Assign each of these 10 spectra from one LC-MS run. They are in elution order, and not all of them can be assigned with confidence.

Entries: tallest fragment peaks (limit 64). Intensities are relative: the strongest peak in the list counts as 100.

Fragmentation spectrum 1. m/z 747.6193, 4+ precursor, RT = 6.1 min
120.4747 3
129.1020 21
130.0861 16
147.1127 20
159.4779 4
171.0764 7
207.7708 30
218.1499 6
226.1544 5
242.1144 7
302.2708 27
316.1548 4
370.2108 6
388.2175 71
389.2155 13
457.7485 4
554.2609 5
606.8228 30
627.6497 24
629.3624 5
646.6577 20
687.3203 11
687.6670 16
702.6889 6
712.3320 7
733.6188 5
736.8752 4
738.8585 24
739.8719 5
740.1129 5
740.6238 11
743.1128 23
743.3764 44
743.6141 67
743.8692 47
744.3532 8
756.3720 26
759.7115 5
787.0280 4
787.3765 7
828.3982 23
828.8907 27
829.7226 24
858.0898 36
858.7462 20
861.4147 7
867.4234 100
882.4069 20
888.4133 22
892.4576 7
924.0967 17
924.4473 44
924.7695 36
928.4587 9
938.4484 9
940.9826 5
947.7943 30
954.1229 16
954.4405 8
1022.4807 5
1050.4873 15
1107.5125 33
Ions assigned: 147.11 (y1), 218.15 (y2), 388.22 (y4), 629.36 (y7), 928.46 (y10), 606.82 (y13^2+), 756.37 (y16^2+), 828.40 (y18^2+), 892.46 (y19^2+), 940.98 (y20^2+), 627.65 (y20^3+), 646.66 (y21^3+), 702.69 (y23^3+), 712.33 (b8), 882.41 (b10), 1050.49 (b12), 1107.51 (b13), 554.26 (b13^2+), 738.86 (b17^2+), 888.41 (b20^2+), 787.03 (b26^3+), 829.72 (b28^3+), 867.42 (b29^3+), 924.10 (b31^3+), 947.79 (b32^3+), 129.10 (y1-18), 130.09 (y1-17), 743.11 (precursor-18^4+), 743.38 (precursor-17^4+), 171.08 (P(+15.99)G internal), 226.15 (PK internal), 242.11 (P(+15.99)GA internal)
Suggested sequence: GPAGERGSP(+15.99)GPAGPKGSP(+15.99)GEAGRP(+15.99)GEAGLP(+15.99)GAK - 0.35

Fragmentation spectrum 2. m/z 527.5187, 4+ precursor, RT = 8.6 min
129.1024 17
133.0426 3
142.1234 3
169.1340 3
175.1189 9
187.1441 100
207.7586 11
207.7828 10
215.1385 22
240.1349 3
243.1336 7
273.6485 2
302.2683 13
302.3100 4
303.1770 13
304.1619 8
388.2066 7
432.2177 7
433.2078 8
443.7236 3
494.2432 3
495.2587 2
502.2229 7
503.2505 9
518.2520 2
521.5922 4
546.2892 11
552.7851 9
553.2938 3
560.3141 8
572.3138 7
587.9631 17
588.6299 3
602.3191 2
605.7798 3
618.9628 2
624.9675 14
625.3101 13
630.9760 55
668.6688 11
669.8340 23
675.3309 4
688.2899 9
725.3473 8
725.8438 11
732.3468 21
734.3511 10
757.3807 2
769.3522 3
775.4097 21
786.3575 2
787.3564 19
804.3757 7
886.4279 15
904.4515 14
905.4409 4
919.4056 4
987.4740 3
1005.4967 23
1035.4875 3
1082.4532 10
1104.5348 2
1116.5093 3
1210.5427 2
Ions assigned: 175.12 (y1), 303.18 (y2), 432.22 (y3), 560.31 (y4), 775.41 (y6), 388.21 (y6^2+), 904.45 (y7), 1005.50 (y8), 503.25 (y8^2+), 552.79 (y9^2+), 602.32 (y10^2+), 587.96 (y15^3+), 630.98 (y16^3+), 668.67 (y17^3+), 215.14 (b2), 443.72 (y7-18^2+), 494.24 (y8-18^2+), 187.14 (a2), 243.13 (IE internal), 502.22 (ETRN(+0.98) internal)
Suggested sequence: TIETRN(+0.98)GEVVTESQKEQR with an M+2 precursor - 0.90
Calculated monoisotopic mass: 2104.0396 Da | Bonds covered: 12 of 17

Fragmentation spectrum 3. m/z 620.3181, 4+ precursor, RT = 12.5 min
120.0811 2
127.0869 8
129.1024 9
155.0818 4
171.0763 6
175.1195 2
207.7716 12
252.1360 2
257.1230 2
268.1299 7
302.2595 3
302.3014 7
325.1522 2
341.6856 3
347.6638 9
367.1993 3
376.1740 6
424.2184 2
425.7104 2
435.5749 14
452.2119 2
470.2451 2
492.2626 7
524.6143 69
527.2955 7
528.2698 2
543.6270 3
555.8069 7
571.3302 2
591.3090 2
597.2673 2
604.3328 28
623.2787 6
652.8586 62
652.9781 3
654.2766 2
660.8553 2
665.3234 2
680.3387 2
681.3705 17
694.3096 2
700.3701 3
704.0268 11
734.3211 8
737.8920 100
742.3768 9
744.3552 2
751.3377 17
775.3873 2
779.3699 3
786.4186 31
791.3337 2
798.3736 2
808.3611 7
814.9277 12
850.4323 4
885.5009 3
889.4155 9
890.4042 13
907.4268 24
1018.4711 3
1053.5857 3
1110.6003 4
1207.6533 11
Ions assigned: 175.12 (y1), 571.33 (y6), 700.37 (y7), 885.50 (y9), 1053.59 (y11), 527.30 (y11^2+), 1110.60 (y12), 555.81 (y12^2+), 1207.65 (y13), 604.33 (y13^2+), 652.86 (y14^2+), 435.57 (y14^3+), 681.37 (y15^2+), 737.89 (y16^2+), 492.26 (y16^3+), 786.42 (y17^2+), 524.61 (y17^3+), 814.93 (y18^2+), 543.63 (y18^3+), 742.38 (y25^3+), 367.20 (b4), 424.22 (b5), 665.32 (b8), 779.37 (b9), 907.43 (b11), 341.69 (y7-18^2+), 889.42 (b11-18), 890.40 (b11-17), 129.10 (a2), 127.09 (GP-28 internal), 155.08 (GP internal), 171.08 (P(+15.99)G internal), 252.14 (GPP internal), 268.13 (GPP(+15.99) internal), 325.15 (GPP(+15.99)G internal), 452.21 (PP(+15.99)GPS internal)
Suggested sequence: VGPP(+15.99)GPSGNAGPP(+15.99)GPPGPAGKEGGKGPR - 0.65; or VGP(+15.99)PGPSGNAGPP(+15.99)GPPGPAGKEGGKGPR - 0.05

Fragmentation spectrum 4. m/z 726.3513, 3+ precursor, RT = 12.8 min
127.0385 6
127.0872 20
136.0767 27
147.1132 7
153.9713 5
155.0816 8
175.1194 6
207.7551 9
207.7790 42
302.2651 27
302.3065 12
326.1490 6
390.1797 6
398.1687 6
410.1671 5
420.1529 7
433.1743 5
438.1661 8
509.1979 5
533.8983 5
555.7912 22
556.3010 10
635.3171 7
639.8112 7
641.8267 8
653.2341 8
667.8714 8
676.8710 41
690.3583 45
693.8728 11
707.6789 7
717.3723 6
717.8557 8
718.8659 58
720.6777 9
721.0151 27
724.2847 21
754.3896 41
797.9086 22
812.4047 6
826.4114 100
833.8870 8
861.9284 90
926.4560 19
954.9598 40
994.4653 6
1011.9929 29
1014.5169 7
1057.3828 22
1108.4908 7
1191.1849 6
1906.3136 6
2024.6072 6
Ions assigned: 175.12 (y1), 641.83 (y13^2+), 690.36 (y14^2+), 718.87 (y15^2+), 754.39 (y16^2+), 797.91 (y17^2+), 826.41 (y18^2+), 861.93 (y19^2+), 926.46 (y20^2+), 954.96 (y21^2+), 1011.99 (y22^2+), 155.08 (b2), 326.15 (b4), 438.17 (b5-17), 509.20 (b6-17), 724.28 (b9-17), 127.09 (a2), 720.68 (precursor-17^3+), 398.17 (PNGE internal)
Suggested sequence: GPNGEAGSAGPP(+15.99)GPP(+15.99)GLRGSP(+15.99)GSR - 0.30

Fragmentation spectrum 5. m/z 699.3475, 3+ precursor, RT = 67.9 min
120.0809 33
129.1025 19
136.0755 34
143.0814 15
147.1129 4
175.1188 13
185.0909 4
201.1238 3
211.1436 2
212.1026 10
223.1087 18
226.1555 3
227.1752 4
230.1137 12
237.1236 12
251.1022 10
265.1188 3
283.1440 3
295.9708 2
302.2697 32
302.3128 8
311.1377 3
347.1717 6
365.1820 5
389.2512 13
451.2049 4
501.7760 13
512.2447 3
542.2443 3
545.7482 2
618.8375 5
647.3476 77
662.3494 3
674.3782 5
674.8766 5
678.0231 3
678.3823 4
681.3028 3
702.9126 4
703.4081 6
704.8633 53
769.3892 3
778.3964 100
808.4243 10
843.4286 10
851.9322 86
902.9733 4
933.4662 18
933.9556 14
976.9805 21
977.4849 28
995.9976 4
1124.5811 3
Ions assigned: 175.12 (y1), 389.25 (y3), 618.84 (y11^2+), 647.35 (y12^2+), 704.86 (y13^2+), 778.40 (y14^2+), 851.93 (y15^2+), 933.47 (y16^2+), 976.98 (y17^2+), 143.08 (b2), 230.11 (b3), 769.39 (y14-18^2+), 212.10 (b3-18), 223.11 (SY-28 internal), 251.10 (SY internal), 283.14 (YF-28 internal), 311.14 (YF internal), 120.08 (imm F), 136.08 (imm Y), 977.48 (y17^2+ iso1)
Suggested sequence: AASYFFDGSGYAVVRDITR with an M+1 precursor - 0.99
Calculated monoisotopic mass: 2094.0171 Da | Bonds covered: 9 of 18 | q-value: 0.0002

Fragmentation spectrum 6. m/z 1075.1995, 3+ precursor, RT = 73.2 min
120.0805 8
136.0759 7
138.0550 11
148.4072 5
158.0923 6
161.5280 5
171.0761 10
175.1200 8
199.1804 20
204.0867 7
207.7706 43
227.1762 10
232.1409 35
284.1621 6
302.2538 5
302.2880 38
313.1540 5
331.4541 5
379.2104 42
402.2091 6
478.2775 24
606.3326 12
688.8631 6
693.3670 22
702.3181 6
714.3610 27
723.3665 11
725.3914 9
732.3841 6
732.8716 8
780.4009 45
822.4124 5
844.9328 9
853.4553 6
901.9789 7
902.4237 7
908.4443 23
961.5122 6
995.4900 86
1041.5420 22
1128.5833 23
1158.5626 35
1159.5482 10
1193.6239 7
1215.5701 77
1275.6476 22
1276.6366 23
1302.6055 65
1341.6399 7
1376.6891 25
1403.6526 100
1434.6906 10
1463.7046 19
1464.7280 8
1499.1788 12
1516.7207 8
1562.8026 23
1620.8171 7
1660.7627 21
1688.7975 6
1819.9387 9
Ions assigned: 175.12 (y1), 232.14 (y2), 379.21 (y3), 478.28 (y4), 606.33 (y5), 693.37 (y6), 780.40 (y7), 908.44 (y8), 995.49 (y9), 1158.56 (y10), 1215.57 (y11), 1302.61 (y12), 1403.65 (y13), 702.32 (y13^2+), 1516.72 (y14), 1660.76 (y16), 1276.64 (y24^2+), 227.18 (b2), 1041.54 (b9), 1128.58 (b10), 1275.65 (b11), 1376.69 (b12), 688.86 (b12^2+), 732.38 (b13^2+), 1562.80 (b14), 1819.94 (b17), 158.09 (y1-17), 723.37 (b13-18^2+), 844.93 (b16-18^2+), 901.98 (b17-17^2+), 199.18 (a2), 120.08 (imm F), 136.08 (imm Y)
Suggested sequence: LLEGEETRLSFTSVGSITSGYSQSSQVFGR with an M+1 precursor - 0.90
Calculated monoisotopic mass: 3221.5841 Da | Bonds covered: 22 of 29

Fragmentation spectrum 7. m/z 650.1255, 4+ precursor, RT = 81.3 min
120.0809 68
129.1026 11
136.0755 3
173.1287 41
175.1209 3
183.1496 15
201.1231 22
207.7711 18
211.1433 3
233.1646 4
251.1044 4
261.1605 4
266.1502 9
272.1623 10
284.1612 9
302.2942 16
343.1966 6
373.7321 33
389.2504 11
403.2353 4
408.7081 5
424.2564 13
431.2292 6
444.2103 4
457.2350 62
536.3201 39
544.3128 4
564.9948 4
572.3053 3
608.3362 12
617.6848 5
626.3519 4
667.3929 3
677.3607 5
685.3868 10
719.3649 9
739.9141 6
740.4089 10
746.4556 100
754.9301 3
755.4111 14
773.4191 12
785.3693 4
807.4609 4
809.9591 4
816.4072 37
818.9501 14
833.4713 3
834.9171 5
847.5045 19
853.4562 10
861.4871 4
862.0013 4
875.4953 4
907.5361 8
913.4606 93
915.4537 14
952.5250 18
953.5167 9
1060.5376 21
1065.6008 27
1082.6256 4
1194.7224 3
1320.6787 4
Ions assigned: 175.12 (y1), 389.25 (y3), 536.32 (y4), 746.46 (y6), 373.73 (y6^2+), 847.50 (y7), 424.26 (y7^2+), 853.46 (b8), 952.53 (b9), 1065.60 (b10), 754.93 (b14^2+), 818.95 (b16^2+), 875.50 (b17^2+), 617.68 (b18^3+), 809.96 (b16-18^2+), 272.16 (GIT internal), 343.20 (AGIT internal), 120.08 (imm F)
Suggested sequence: ASPQLREAVLKLSDAGITPLFLTR with an M+1 precursor - 0.90
Calculated monoisotopic mass: 2595.4748 Da | Bonds covered: 10 of 23 | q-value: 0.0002

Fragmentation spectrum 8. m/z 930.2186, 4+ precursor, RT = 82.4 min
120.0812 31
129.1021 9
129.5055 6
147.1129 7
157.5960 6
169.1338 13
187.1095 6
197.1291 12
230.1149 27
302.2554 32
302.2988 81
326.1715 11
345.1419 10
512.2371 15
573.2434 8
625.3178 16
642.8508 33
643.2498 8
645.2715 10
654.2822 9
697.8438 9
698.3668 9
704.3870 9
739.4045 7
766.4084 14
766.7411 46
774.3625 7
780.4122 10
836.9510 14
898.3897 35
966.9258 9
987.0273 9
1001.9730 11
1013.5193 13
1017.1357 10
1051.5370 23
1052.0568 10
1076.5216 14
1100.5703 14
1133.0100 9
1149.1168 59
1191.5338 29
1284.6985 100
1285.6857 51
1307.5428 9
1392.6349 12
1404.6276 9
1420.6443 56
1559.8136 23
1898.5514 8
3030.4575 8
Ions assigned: 147.11 (y1), 1284.70 (y11), 642.85 (y11^2+), 1559.81 (y13), 780.41 (y13^2+), 836.95 (y14^2+), 1100.57 (y19^2+), 1149.12 (y20^2+), 766.41 (y20^3+), 230.11 (b2), 345.14 (b3), 1307.54 (b12), 654.28 (b12^2+), 1420.64 (b13), 129.10 (y1-18), 698.37 (y12-17^2+), 645.27 (b12-18^2+), 169.13 (PV-28 internal), 197.13 (PV internal), 326.17 (PVE internal), 512.24 (PVEGE internal), 625.32 (PVEGEL internal), 120.08 (imm F), 766.74 (y20^3+ iso1)
Suggested sequence: TQDGTAQGNRDYIPVEGELLFQPGEAWKELQVK with an M+1 precursor - 0.90
Calculated monoisotopic mass: 3715.8482 Da | Bonds covered: 9 of 32 | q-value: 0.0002

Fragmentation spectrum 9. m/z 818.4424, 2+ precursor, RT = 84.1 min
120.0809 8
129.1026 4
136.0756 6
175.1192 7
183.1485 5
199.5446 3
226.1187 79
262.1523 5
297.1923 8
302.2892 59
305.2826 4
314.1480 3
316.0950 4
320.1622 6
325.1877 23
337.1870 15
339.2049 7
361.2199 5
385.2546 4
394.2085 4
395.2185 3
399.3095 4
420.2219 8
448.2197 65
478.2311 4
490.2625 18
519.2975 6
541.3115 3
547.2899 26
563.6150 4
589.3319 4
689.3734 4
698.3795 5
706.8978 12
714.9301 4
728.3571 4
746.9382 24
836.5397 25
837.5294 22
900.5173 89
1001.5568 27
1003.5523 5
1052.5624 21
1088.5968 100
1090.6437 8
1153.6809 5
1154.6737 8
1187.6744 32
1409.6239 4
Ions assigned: no assignments
Suggested sequence: no reliable match

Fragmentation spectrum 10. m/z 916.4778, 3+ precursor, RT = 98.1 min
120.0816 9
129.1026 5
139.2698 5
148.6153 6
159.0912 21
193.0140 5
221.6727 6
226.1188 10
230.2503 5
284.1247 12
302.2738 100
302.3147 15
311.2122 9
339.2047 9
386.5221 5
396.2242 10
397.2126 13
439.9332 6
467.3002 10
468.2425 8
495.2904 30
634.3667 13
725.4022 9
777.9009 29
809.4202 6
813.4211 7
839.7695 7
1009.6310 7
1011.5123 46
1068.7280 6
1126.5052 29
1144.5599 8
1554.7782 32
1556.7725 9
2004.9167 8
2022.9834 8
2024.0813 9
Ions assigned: 634.37 (y5), 1554.78 (y13), 777.90 (y13^2+), 813.42 (y14^2+), 1011.51 (y18^2+), 725.40 (b8), 226.12 (PGA internal), 284.12 (PAD internal), 339.20 (PGAL internal), 396.22 (PGALG internal), 468.24 (PADLA internal), 495.29 (PGALGV internal), 120.08 (imm F)
Suggested sequence: MVPGALGVPADLAPVDVEFSFPKFSR with an M+1 precursor - 0.60

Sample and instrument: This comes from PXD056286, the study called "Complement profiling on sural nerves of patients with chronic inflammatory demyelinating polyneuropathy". Origin (species): Homo sapiens. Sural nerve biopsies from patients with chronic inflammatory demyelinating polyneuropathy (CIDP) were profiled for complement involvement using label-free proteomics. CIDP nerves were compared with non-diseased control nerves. Enzyme used for proteolysis: trypsin. MS/MS on Q Exactive HF, fragmentation by HCD.